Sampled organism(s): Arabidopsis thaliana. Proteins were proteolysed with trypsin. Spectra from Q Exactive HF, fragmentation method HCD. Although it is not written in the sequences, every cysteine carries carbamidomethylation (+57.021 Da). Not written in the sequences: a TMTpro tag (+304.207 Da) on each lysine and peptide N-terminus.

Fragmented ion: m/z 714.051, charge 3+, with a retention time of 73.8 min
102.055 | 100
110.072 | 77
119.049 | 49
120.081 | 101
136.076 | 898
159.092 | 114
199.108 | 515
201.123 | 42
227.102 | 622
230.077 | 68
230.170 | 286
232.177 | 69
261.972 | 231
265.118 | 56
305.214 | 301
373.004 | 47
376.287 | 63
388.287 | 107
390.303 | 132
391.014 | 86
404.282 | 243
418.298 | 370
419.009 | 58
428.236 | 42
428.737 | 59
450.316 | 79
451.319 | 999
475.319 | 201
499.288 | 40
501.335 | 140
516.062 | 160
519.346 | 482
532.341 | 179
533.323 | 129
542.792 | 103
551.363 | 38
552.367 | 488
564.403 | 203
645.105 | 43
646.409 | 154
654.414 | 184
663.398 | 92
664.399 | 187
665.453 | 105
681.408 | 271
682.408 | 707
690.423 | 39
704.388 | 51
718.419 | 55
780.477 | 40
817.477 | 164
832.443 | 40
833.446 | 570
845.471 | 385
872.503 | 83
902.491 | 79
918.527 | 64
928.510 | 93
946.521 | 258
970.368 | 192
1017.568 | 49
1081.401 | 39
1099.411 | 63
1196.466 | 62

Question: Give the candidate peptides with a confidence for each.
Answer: VAGWDLANDNDTLK
How sure: 0.90

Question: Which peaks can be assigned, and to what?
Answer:
m/z 159.092: immonium W
m/z 305.214: intact tag
m/z 376.287: a1
m/z 404.282: b1
m/z 451.319: y1
m/z 475.319: b2
m/z 532.341: b3
m/z 564.403: y2
m/z 665.453: y3
m/z 690.423: a4
m/z 718.419: b4
m/z 780.477: y4
m/z 833.446: b5
m/z 946.521: b6
m/z 1017.568: b7

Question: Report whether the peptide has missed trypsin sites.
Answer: No missed sites.